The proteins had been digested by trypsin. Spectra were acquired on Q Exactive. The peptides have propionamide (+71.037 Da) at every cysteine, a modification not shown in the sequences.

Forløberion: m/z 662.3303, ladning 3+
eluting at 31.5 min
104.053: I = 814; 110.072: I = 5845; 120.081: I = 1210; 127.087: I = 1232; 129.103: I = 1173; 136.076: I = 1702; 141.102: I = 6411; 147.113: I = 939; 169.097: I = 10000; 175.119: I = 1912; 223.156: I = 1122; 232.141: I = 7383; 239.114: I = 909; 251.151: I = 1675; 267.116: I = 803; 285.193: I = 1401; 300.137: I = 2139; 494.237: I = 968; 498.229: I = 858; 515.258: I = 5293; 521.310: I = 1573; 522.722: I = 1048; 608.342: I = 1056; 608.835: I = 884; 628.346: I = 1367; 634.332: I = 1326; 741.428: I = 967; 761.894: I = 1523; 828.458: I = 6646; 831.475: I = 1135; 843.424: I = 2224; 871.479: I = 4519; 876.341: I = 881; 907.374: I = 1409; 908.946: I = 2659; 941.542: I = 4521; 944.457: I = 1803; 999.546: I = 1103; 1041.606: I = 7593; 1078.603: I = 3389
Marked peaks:
175.119: y1 +R
232.141: y2 +G
515.258: y5 +PAD
628.346: y6 +L
741.428: y7 +L
828.458: y8 +S
941.542: y9 +I
1078.603: y10 +H
761.894: y14^2
843.424: y15^2 +Y
908.946: y16^2 +M
944.457: y17^2 +A
169.097: b2 +PA
300.137: b3 +M
907.374: b8
522.722: b9^2 +H
498.229: y5-NH3
141.102: a2
223.156: int. HI-CO
251.151: int. HI
104.053: Imm-M
110.072: Imm-H
136.076: Imm-Y
Candidate peptides:
#1 PAMYGSYHHISLLPADGR	99%
PTMs: none
Monoisotopic mass: 1983.9625 Da
Intensity explained: 72%
Bond coverage: 12 of 17
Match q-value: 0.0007
Neutral mass: 1983.969 Da
Order taken from the database: G5-H8, P14-D16